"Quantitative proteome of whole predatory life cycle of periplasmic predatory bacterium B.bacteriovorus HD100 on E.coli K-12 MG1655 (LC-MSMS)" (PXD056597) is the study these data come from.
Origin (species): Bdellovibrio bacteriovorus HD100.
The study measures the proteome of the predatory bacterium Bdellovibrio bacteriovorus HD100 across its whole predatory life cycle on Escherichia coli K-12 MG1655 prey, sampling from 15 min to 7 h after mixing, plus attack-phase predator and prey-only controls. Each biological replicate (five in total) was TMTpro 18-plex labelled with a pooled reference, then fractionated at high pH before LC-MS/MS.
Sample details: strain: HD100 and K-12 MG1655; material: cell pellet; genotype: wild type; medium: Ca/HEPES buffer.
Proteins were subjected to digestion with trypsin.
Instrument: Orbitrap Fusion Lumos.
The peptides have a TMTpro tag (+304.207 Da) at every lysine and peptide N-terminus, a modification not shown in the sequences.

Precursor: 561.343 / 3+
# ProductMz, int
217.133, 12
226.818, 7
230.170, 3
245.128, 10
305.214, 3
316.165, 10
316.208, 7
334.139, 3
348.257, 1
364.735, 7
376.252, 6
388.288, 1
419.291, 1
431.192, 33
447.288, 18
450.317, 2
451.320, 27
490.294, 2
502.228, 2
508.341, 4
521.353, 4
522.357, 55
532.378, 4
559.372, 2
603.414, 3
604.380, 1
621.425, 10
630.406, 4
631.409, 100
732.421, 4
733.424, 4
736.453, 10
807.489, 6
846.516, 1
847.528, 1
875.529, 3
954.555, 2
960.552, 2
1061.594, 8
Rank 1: AALAPFADVAK, probability 0.99
PTMs: only the fixed ones; Chemical formula: C66[13C]14H130N14[15N]4O20; Cleavages seen: 9 of 10; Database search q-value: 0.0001; From protein: Molybdopterin oxidoreductase, iron-sulfur binding subunit (hmoA, Q6MML9); Residues: 338-348
Annotation: 217.13 = internal-PF-CO; 245.13 = internal-PF; 305.21 = intact tag; 316.17 = internal-APF; 334.14 = internal-FAD; 348.26 = a1; 376.25 = b1; 419.29 = a2; 431.19 = internal-PFAD; 447.29 = b2; 451.32 = y1; 522.36 = y2; 532.38 = a3; 603.41 = y3-H2O; 621.43 = y3; 631.41 = b4; 736.45 = y4; 807.49 = y5; 875.53 = b6; 954.56 = y6; 1061.59 = b8